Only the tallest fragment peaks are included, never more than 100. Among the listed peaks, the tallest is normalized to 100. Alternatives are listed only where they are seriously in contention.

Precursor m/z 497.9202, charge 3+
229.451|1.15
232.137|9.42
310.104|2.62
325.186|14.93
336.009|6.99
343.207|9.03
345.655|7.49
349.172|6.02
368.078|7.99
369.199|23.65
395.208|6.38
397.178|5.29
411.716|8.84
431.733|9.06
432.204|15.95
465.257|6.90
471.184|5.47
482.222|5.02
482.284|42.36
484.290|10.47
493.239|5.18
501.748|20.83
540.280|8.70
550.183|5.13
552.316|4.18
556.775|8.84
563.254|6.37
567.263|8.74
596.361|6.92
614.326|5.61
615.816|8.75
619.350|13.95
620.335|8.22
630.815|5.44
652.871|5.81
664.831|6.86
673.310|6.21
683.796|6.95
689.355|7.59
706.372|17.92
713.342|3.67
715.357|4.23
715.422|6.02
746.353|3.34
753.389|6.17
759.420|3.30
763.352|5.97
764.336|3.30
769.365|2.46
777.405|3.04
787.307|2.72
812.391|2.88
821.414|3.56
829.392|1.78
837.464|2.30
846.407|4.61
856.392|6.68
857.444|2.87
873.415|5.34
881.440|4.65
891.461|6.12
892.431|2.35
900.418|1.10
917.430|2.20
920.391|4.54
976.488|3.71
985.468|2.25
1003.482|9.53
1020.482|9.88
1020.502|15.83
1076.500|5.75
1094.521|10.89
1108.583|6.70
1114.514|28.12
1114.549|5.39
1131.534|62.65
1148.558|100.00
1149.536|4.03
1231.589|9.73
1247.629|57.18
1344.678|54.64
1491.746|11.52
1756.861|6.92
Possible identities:
* FPVQENASHLHGR | 99%
PTMs: none | Formula: C65H98N22O19 | Monoisotopic mass: 1490.7379 Da | Share of listed intensity explained: 57% | Cleavages seen: 11 of 12 | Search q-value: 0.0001 | Protein: Ferry endosomal RAB5 effector complex subunit 3 (FERRY3, Q9NQ89) | Location: 34-46 | Taxon: Homo sapiens
Peak identities: y10 (1148.558), y10-NH3 (1131.534), y11 (1247.629), y12 (1344.678), y4 (482.284), y3 (369.199), y9-H2O^2 (501.748), y6 (706.372), y9 (1020.502), int. PVQ (325.186), y5 (619.350), precursor (1491.746), y9-NH3 (1003.482), y2 (232.137), y6-NH3 (689.355), y4-NH3 (465.257), b8-NH3 (856.392), y8 (891.461), b11^2 (630.815), b8 (873.415), y7 (777.405), b7-NH3 (769.365)

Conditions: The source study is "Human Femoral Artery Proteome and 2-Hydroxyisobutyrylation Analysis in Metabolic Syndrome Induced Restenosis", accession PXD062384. Biological source: Homo sapiens. The digest was prepared with trypsin. Acquisition was done on timsTOF Pro. Where isotope peaks gave a fragment's charge, it was converted to its singly charged m/z.